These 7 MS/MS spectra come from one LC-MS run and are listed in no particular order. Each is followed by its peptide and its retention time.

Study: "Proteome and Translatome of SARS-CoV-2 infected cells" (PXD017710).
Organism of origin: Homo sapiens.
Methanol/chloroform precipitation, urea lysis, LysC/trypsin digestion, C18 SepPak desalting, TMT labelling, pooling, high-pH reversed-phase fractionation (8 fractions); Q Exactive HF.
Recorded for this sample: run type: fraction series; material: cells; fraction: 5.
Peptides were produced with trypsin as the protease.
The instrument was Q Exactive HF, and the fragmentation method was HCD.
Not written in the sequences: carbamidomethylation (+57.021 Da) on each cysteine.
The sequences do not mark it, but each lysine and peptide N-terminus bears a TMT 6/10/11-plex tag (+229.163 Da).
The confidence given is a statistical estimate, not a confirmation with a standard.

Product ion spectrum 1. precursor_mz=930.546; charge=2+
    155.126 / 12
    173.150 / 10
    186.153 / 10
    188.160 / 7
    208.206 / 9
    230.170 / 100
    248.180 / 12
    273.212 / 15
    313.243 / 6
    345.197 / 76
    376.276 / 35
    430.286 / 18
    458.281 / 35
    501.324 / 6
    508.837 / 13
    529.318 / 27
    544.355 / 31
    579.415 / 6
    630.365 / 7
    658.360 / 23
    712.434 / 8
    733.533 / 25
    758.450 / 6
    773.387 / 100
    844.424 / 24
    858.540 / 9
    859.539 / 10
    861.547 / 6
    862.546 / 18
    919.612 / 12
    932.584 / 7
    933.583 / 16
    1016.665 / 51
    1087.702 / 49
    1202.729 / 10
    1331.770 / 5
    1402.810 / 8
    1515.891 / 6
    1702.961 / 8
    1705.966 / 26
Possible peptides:
1. DLAEDAPWKK, 0.99
Peaks accounted for:
    155.126 / 12 unknown
    173.150 / 10 unknown
    186.153 / 10 unknown
    188.160 / 7 unknown
    208.206 / 9 unknown
    230.170 / 100 intact tag
    248.180 / 12 unknown
    273.212 / 15 unknown
    313.243 / 6 unknown
    345.197 / 76 b_1
    376.276 / 35 y_1
    430.286 / 18 a_2
    458.281 / 35 b_2
    501.324 / 6 a_3
    508.837 / 13 unknown
    529.318 / 27 b_3
    544.355 / 31 y_5^2
    579.415 / 6 unknown
    630.365 / 7 a_4
    658.360 / 23 b_4
    712.434 / 8 int APWK
    733.533 / 25 y_2
    758.450 / 6 y_9^2
    773.387 / 100 b_5
    844.424 / 24 b_6
    858.540 / 9 unknown
    859.539 / 10 unknown
    861.547 / 6 unknown
    862.546 / 18 unknown
    919.612 / 12 y_3
    932.584 / 7 unknown
    933.583 / 16 unknown
    1016.665 / 51 y_4
    1087.702 / 49 y_5
    1202.729 / 10 y_6
    1331.770 / 5 y_7
    1402.810 / 8 y_8
    1515.891 / 6 y_9
    1702.961 / 8 unknown
    1705.966 / 26 unknown
Recorded at 70.8 min

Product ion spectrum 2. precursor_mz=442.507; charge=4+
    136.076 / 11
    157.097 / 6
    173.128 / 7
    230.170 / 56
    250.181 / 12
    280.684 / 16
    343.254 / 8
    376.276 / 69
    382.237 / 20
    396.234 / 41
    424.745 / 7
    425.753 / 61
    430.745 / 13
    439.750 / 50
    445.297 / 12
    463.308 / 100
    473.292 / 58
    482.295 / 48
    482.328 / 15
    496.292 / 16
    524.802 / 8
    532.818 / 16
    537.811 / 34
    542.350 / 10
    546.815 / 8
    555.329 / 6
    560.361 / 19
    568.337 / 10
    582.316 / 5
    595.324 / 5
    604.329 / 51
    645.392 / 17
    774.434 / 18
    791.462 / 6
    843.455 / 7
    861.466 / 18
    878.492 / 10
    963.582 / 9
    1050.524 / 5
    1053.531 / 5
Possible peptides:
1. IRYESLTDPSK, 0.99
Peaks accounted for:
    136.076 / 11 Imm-Y
    157.097 / 6 unknown
    173.128 / 7 unknown
    230.170 / 56 intact tag
    250.181 / 12 b_2^2
    280.684 / 16 y_3^2
    343.254 / 8 b_1
    376.276 / 69 y_1
    382.237 / 20 unknown
    396.234 / 41 b_4^2
    424.745 / 7 unknown
    425.753 / 61 unknown
    430.745 / 13 b_5-H2O^2
    439.750 / 50 b_5^2
    445.297 / 12 y_2-H2O
    463.308 / 100 y_2
    473.292 / 58 unknown
    482.295 / 48 unknown
    482.328 / 15 b_2-NH3
    496.292 / 16 b_6^2
    524.802 / 8 unknown
    532.818 / 16 unknown
    537.811 / 34 b_7-H2O^2
    542.350 / 10 y_3-H2O
    546.815 / 8 b_7^2
    555.329 / 6 unknown
    560.361 / 19 y_3
    568.337 / 10 unknown
    582.316 / 5 unknown
    595.324 / 5 b_8-H2O^2
    604.329 / 51 b_8^2
    645.392 / 17 b_3-NH3
    774.434 / 18 b_4-NH3
    791.462 / 6 b_4
    843.455 / 7 unknown
    861.466 / 18 b_5-NH3
    878.492 / 10 b_5
    963.582 / 9 unknown
    1050.524 / 5 unknown
    1053.531 / 5 unknown
Recorded at 53.9 min

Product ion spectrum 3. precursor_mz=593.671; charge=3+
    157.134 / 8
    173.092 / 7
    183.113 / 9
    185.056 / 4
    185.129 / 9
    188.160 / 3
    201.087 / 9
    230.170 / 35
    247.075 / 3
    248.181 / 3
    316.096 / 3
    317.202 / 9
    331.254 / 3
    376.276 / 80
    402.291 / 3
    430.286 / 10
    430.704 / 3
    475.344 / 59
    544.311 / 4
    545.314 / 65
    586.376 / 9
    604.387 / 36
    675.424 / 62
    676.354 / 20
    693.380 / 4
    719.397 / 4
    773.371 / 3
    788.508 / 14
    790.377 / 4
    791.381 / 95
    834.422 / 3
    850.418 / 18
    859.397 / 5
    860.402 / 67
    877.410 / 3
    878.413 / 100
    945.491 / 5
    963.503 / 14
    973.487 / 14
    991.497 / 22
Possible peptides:
1. SLDMDSIIAEVK, 0.99
Peaks accounted for:
    157.134 / 8 int IA-CO
    173.092 / 7 int AE-CO
    183.113 / 9 unknown
    185.056 / 4 unknown
    185.129 / 9 int IA
    188.160 / 3 unknown
    201.087 / 9 int AE
    230.170 / 35 intact tag
    247.075 / 3 int DM
    248.181 / 3 unknown
    316.096 / 3 unknown
    317.202 / 9 b_1
    331.254 / 3 unknown
    376.276 / 80 y_1
    402.291 / 3 a_2
    430.286 / 10 b_2
    430.704 / 3 unknown
    475.344 / 59 y_2
    544.311 / 4 unknown
    545.314 / 65 b_3
    586.376 / 9 y_3-H2O
    604.387 / 36 y_3
    675.424 / 62 y_4
    676.354 / 20 b_4
    693.380 / 4 unknown
    719.397 / 4 unknown
    773.371 / 3 b_5-H2O
    788.508 / 14 y_5
    790.377 / 4 unknown
    791.381 / 95 b_5
    834.422 / 3 unknown
    850.418 / 18 a_6
    859.397 / 5 unknown
    860.402 / 67 b_6-H2O
    877.410 / 3 unknown
    878.413 / 100 b_6
    945.491 / 5 unknown
    963.503 / 14 a_7
    973.487 / 14 b_7-H2O
    991.497 / 22 b_7
Recorded at 124.2 min

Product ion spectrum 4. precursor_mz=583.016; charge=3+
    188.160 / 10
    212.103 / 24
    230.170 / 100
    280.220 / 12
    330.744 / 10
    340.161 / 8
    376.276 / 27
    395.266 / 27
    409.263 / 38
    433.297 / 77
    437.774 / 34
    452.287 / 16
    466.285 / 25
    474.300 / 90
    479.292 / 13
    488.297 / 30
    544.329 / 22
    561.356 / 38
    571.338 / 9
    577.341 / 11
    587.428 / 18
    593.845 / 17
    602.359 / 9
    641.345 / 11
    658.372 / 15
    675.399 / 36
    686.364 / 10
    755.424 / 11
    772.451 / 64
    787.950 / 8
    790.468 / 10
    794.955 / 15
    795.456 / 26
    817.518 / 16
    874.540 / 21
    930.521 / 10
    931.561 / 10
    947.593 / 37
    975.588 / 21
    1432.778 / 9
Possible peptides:
1. KTEGTPNQGK, 0.99
Peaks accounted for:
    188.160 / 10 unknown
    212.103 / 24 int PN
    230.170 / 100 intact tag
    280.220 / 12 unknown
    330.744 / 10 unknown
    340.161 / 8 int PNQ
    376.276 / 27 y_1
    395.266 / 27 unknown
    409.263 / 38 b_3^2
    433.297 / 77 y_2
    437.774 / 34 b_4^2
    452.287 / 16 unknown
    466.285 / 25 unknown
    474.300 / 90 unknown
    479.292 / 13 b_5-H2O^2
    488.297 / 30 b_5^2
    544.329 / 22 y_3-NH3
    561.356 / 38 y_3
    571.338 / 9 unknown
    577.341 / 11 precursor-NH3^3
    587.428 / 18 b_1
    593.845 / 17 b_7^2
    602.359 / 9 unknown
    641.345 / 11 unknown
    658.372 / 15 y_4-NH3
    675.399 / 36 y_4
    686.364 / 10 unknown
    755.424 / 11 y_5-NH3
    772.451 / 64 y_5
    787.950 / 8 unknown
    790.468 / 10 unknown
    794.955 / 15 unknown
    795.456 / 26 unknown
    817.518 / 16 b_3
    874.540 / 21 b_4
    930.521 / 10 y_7
    931.561 / 10 unknown
    947.593 / 37 a_5
    975.588 / 21 b_5
    1432.778 / 9 unknown
Recorded at 14.0 min

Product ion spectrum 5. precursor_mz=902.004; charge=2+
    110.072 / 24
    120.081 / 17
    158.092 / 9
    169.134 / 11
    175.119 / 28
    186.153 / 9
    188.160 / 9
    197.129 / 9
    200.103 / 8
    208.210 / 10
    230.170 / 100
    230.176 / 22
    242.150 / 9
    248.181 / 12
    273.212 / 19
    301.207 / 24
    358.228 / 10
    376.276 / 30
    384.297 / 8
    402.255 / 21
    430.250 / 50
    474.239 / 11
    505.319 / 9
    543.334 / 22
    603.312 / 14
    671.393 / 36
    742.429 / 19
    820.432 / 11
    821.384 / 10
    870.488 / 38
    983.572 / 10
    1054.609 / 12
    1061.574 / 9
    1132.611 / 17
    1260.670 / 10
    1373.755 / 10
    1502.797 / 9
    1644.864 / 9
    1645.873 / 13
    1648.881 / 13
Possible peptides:
1. AELQAQIAFLQGER, 0.99
Peaks accounted for:
    110.072 / 24 unknown
    120.081 / 17 Imm-F
    158.092 / 9 y_1-NH3
    169.134 / 11 unknown
    175.119 / 28 y_1
    186.153 / 9 unknown
    188.160 / 9 unknown
    197.129 / 9 unknown
    200.103 / 8 int QA
    208.210 / 10 unknown
    230.170 / 100 intact tag
    230.176 / 22 unknown
    242.150 / 9 int LQ
    248.181 / 12 unknown
    273.212 / 19 a_1
    301.207 / 24 b_1
    358.228 / 10 unknown
    376.276 / 30 unknown
    384.297 / 8 unknown
    402.255 / 21 a_2
    430.250 / 50 b_2
    474.239 / 11 unknown
    505.319 / 9 unknown
    543.334 / 22 b_3
    603.312 / 14 unknown
    671.393 / 36 b_4
    742.429 / 19 b_5
    820.432 / 11 y_7
    821.384 / 10 unknown
    870.488 / 38 b_6
    983.572 / 10 b_7
    1054.609 / 12 b_8
    1061.574 / 9 y_9
    1132.611 / 17 y_10
    1260.670 / 10 y_11
    1373.755 / 10 y_12
    1502.797 / 9 y_13
    1644.864 / 9 unknown
    1645.873 / 13 unknown
    1648.881 / 13 unknown
Recorded at 100.7 min

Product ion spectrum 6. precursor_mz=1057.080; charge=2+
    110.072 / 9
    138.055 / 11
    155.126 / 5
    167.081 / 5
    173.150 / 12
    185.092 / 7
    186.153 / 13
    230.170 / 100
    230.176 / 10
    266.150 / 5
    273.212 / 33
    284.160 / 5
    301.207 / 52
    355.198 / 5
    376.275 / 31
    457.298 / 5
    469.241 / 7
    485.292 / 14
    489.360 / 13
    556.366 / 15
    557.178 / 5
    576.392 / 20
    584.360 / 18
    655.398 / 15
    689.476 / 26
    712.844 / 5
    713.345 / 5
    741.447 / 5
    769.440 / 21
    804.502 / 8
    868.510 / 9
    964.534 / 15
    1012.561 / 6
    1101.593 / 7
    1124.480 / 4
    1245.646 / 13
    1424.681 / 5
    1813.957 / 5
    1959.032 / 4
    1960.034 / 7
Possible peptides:
1. APSVANVGSHCDLSLK, 0.99
Peaks accounted for:
    110.072 / 9 Imm-H
    138.055 / 11 unknown
    155.126 / 5 unknown
    167.081 / 5 int PS-H2O
    173.150 / 12 unknown
    185.092 / 7 int PS
    186.153 / 13 unknown
    230.170 / 100 intact tag
    230.176 / 10 unknown
    266.150 / 5 int PSV-H2O
    273.212 / 33 a_1
    284.160 / 5 int PSV
    301.207 / 52 b_1
    355.198 / 5 int PSVA
    376.275 / 31 y_1
    457.298 / 5 a_3
    469.241 / 7 int PSVAN
    485.292 / 14 b_3
    489.360 / 13 y_2
    556.366 / 15 a_4
    557.178 / 5 unknown
    576.392 / 20 y_3
    584.360 / 18 b_4
    655.398 / 15 b_5
    689.476 / 26 y_4
    712.844 / 5 b_12^2
    713.345 / 5 b_12^2 isotope
    741.447 / 5 a_6
    769.440 / 21 b_6
    804.502 / 8 y_5
    868.510 / 9 b_7
    964.534 / 15 y_6
    1012.561 / 6 b_9
    1101.593 / 7 y_7
    1124.480 / 4 unknown
    1245.646 / 13 y_9
    1424.681 / 5 b_12
    1813.957 / 5 unknown
    1959.032 / 4 unknown
    1960.034 / 7 unknown
Recorded at 63.5 min

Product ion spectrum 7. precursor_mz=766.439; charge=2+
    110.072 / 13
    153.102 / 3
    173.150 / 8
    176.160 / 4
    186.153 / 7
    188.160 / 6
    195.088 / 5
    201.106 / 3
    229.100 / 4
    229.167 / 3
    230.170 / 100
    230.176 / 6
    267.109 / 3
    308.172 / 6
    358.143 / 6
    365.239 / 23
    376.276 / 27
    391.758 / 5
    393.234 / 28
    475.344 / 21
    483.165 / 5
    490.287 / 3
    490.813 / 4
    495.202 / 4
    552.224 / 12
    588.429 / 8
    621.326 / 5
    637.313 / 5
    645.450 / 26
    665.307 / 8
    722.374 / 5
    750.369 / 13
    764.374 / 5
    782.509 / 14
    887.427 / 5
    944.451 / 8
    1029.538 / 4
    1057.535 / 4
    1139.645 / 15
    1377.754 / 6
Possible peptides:
1. YPMEHGIVK, 0.99
Peaks accounted for:
    110.072 / 13 Imm-H
    153.102 / 3 unknown
    173.150 / 8 unknown
    176.160 / 4 unknown
    186.153 / 7 unknown
    188.160 / 6 unknown
    195.088 / 5 int HG
    201.106 / 3 int PM-CO
    229.100 / 4 int PM
    229.167 / 3 unknown
    230.170 / 100 intact tag
    230.176 / 6 unknown
    267.109 / 3 int EH
    308.172 / 6 int HGI
    358.143 / 6 int PME
    365.239 / 23 a_1
    376.276 / 27 y_1
    391.758 / 5 y_5^2
    393.234 / 28 b_1
    475.344 / 21 y_2
    483.165 / 5 unknown
    490.287 / 3 b_2
    490.813 / 4 unknown
    495.202 / 4 int PMEH
    552.224 / 12 int PMEHG
    588.429 / 8 y_3
    621.326 / 5 b_3
    637.313 / 5 unknown
    645.450 / 26 y_4
    665.307 / 8 int PMEHGI
    722.374 / 5 a_4
    750.369 / 13 b_4
    764.374 / 5 unknown
    782.509 / 14 y_5
    887.427 / 5 b_5
    944.451 / 8 b_6
    1029.538 / 4 a_7
    1057.535 / 4 b_7
    1139.645 / 15 y_8
    1377.754 / 6 unknown
Recorded at 48.7 min